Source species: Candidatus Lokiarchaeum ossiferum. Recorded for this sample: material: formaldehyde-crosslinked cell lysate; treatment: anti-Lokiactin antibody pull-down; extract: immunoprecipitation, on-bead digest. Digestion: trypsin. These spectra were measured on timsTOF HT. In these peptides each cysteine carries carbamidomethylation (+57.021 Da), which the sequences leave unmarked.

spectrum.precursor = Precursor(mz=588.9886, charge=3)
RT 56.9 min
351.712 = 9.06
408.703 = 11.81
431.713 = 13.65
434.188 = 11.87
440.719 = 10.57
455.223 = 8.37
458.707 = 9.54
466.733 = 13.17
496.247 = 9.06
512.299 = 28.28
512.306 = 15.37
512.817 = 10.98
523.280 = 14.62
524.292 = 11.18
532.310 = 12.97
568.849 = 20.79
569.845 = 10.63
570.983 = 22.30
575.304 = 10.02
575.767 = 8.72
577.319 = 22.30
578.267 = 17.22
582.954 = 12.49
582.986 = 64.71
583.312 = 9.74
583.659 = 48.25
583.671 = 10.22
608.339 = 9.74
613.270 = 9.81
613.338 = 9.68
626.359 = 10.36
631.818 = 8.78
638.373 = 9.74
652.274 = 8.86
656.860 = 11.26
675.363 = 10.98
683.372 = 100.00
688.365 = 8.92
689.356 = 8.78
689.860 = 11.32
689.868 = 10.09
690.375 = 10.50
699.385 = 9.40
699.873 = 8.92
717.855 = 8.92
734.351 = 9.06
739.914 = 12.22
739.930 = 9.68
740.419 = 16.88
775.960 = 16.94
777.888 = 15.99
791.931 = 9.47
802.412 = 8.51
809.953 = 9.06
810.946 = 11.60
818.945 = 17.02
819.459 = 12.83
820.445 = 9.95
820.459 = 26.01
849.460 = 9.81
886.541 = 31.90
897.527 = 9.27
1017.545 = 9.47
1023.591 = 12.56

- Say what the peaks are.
  y5 = 532.310; y7^2+ +LG = 351.712; y9 +AL = 886.541; y10 +H = 1023.591; y10^2+ = 512.299; y11^2+ +I = 568.849; y12^2+ +D = 626.359; y13^2+ +N = 683.372; y14^2+ +L = 739.914; y16^2+ +SA = 818.945; y16-18^2+ = 809.953; b5-18 = 496.247; b8-17^2+ = 431.713; b9-18^2+ = 466.733; b10-18^2+ = 523.280; b12-18^2+ = 608.339; parent-18^3+ = 582.986; parent-17^3+ = 583.312; y14^2+ iso1 = 740.419

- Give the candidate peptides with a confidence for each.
  QSALNDIHALLGSIGQK (99%)

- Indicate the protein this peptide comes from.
  Tetratricopeptide repeat protein (NEF87_004398, A0ABY6HX55), residues 948 to 964.

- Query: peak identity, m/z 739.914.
  Identity of m/z 739.914: y14^2+ - the last 14 residues (LNDIHALLGSIGQK), charge 2+.